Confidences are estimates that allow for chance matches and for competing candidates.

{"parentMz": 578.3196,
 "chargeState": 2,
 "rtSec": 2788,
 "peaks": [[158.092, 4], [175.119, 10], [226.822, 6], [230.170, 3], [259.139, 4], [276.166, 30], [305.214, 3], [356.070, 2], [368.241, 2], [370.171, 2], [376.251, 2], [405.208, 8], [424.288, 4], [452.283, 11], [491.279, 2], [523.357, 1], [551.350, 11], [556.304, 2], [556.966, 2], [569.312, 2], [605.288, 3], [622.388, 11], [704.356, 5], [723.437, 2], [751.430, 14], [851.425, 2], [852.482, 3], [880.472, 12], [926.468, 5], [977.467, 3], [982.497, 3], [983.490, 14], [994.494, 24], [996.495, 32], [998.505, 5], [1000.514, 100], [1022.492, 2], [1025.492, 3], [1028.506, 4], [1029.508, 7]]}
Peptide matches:
  (tmtpro)-FVAEETR (confident)
Modifications: a TMTpro tag on the N-terminus; Formula: C45[13C]7H83N11[15N]2O16; Precursor error: -0.8 ppm; Measured neutral mass: 1154.625 Da; Order taken from the database: none
Annotated peaks:
| m/z | ion |
|---|---|
| 158.092 | y1-NH3 |
| 175.119 | y1 |
| 259.139 | y2-NH3 |
| 276.166 | y2 |
| 305.214 | tag ion |
| 405.208 | y3 |
| 424.288 | a1 |
| 452.283 | b1 |
| 523.357 | a2 |
| 551.350 | b2 |
| 569.312 | p-H2O^2 |
| 605.288 | y5 |
| 622.388 | b3 |
| 704.356 | y6 |
| 723.437 | a4 |
| 751.430 | b4 |
| 852.482 | a5 |
| 880.472 | b5 |

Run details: The protease used was trypsin. MS used: Orbitrap Fusion Lumos.